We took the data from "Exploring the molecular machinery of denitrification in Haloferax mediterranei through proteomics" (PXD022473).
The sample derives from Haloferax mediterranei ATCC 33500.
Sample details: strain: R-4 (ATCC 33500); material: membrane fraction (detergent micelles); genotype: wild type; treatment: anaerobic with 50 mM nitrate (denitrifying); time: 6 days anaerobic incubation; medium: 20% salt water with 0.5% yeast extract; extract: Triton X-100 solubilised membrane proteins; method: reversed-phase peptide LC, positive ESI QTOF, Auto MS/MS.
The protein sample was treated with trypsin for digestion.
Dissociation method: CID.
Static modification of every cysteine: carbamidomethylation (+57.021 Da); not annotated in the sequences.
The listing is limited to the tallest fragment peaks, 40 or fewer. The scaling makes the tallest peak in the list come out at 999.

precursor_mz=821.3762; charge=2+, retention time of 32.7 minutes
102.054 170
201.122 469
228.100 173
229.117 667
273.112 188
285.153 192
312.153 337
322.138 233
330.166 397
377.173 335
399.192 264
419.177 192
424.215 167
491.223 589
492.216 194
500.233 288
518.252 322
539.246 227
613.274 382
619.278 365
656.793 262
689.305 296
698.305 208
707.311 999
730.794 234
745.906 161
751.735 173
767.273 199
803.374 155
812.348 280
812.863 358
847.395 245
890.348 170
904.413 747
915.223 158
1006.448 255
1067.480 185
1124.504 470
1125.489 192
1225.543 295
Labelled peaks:
ion	m/z
y3 +SDR	377.173
y5 +GG	491.223
y6 +Q	619.278
y8 +DL	847.395
y9 +G	904.413
y10 +Y	1067.480
y11 +G	1124.504
y12 +T	1225.543
y12++	613.274
y13++ +S	656.793
y14++ +T	707.311
b2 +EV	229.117
b3 +T	330.166
b5 +ST	518.252
y14-H2O++	698.305
b3-H2O	312.153
b4-H2O	399.192
b5-H2O	500.233
a1	102.054
a2	201.122
precursor-NH3++	812.863
internal-TGY	322.138
ID: EVTSTGYGDLQGGSDR (confident, 99%)
Mods: none
Chemical formula: C66H104N20O29
Theoretical neutral mass: 1640.7278 Da
Bond coverage: 10 of 15